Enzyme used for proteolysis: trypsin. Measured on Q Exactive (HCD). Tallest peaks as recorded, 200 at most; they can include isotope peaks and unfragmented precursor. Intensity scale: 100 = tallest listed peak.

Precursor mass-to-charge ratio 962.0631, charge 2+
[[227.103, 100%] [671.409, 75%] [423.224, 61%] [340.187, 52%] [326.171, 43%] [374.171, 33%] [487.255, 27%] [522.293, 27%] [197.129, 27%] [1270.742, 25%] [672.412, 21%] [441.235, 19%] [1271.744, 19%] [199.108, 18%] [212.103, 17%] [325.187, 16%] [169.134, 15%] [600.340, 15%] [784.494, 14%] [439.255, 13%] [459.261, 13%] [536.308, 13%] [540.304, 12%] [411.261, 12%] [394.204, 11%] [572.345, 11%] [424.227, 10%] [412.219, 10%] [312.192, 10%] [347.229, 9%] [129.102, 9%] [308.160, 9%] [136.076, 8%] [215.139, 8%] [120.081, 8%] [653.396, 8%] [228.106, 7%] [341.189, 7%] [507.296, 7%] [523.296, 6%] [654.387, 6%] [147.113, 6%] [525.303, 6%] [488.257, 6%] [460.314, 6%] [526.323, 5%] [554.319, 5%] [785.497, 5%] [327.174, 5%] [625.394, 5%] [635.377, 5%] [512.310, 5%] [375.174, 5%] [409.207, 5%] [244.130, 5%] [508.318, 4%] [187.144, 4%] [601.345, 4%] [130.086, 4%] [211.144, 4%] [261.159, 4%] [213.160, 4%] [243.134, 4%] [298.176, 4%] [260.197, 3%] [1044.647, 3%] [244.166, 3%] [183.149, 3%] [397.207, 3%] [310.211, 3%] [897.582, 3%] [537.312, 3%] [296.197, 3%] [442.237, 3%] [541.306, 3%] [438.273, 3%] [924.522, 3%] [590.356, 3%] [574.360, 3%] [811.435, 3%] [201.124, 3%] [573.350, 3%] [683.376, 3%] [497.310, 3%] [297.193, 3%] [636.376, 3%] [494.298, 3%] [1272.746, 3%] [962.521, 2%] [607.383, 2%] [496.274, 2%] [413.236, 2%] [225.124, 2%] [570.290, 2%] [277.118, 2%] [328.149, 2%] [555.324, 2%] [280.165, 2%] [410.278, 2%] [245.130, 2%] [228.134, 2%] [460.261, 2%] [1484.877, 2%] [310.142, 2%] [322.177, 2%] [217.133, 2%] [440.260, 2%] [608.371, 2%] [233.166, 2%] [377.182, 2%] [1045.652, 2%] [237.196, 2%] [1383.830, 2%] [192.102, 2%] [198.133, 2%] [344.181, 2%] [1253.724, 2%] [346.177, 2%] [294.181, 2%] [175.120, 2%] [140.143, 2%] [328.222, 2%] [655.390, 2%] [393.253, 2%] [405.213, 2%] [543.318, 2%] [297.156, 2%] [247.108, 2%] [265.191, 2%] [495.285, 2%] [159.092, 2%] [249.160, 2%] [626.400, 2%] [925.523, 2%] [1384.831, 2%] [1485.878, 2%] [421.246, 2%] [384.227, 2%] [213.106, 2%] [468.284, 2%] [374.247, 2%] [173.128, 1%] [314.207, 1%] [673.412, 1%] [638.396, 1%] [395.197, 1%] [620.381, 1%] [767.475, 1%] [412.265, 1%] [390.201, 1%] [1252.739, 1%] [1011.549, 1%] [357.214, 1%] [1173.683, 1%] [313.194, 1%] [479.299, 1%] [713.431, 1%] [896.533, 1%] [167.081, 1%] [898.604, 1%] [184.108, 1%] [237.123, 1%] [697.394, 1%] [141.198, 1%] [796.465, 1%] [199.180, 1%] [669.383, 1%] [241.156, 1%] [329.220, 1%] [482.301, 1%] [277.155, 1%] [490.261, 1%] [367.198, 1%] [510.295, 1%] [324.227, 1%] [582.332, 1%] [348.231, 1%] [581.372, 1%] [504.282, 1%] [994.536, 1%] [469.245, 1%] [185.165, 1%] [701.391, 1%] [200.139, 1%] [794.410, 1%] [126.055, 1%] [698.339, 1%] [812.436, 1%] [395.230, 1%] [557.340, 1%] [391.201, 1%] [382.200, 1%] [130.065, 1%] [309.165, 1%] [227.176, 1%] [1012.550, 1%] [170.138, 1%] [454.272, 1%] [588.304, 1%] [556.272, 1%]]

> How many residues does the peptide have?
A total of 17 residues.

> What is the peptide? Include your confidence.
{"VPEITIPEFILPNLSLK": "99%"}

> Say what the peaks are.
147.113 y1 +K | 260.197 y2 +L | 347.229 y3 +S | 460.314 y4 +L | 574.360 y5 +N | 671.409 y6 +P | 784.494 y7 +L | 897.582 y8 +I | 1044.647 y9 +F | 1173.683 y10 +E | 1270.742 y11 +P | 1383.830 y12 +I | 1484.877 y13 +T | 197.129 b2 +VP | 326.171 b3 +E | 439.255 b4 +I | 540.304 b5 +T | 129.102 y1-H2O | 130.086 y1-NH3 | 329.220 y3-H2O | 654.387 y6-NH3 | 1253.724 y11-NH3 | 308.160 b3-H2O | 421.246 b4-H2O | 522.293 b5-H2O | 635.377 b6-H2O | 169.134 a2 | 298.176 a3 | 411.261 a4 | 512.310 a5 | 294.181 internal TIP-H2O | 296.197 internal LSL-H2O | 310.211 internal ITI-H2O | 312.192 internal TIP | 314.207 internal LSL | 322.177 internal PEI-H2O | 324.227 internal ILP | 325.187 internal LPN | 328.222 internal ITI | 340.187 internal PEI | 344.181 internal EIT | 374.171 internal PEF | 374.247 internal FIL | 390.201 internal EFI | 412.219 internal PNLS | 438.273 internal ILPN | 441.235 internal PEIT | 487.255 internal IPEF | 525.303 internal PNLSL | 554.319 internal PEITI | 600.340 internal PEFIL | 697.394 internal PEFILP | 120.081 imm(F) | 170.138 a2 iso1 | 198.133 b2 iso1 | 309.165 b3-H2O iso1 | 313.194 internal TIP iso1 | 327.174 b3 iso1 | 341.189 internal PEI iso1 | 348.231 y3 iso1 | 375.174 internal PEF iso1 | 412.265 a4 iso1 | 440.260 b4 iso1 | 442.237 internal PEIT iso1 | 488.257 internal IPEF iso1 | 523.296 b5-H2O iso1 | 541.306 b5 iso1 | 555.324 internal PEITI iso1 | 601.345 internal PEFIL iso1 | 636.376 b6-H2O iso1 | 655.390 y6-NH3 iso1 | 672.412 y6 iso1 | 673.412 y6 iso2 | 785.497 y7 iso1 | 1045.652 y9 iso1 | 1271.744 y11 iso1 | 1272.746 y11 iso2 | 1384.831 y12 iso1 | 1485.878 y13 iso1

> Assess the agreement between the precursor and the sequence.
The m/z should be 962.0637 in theory, so the error is -0.6 ppm.

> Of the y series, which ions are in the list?
y1, y2, y3, y4, y5, y6, y7, y8, y9, y10, y11, y12 and y13.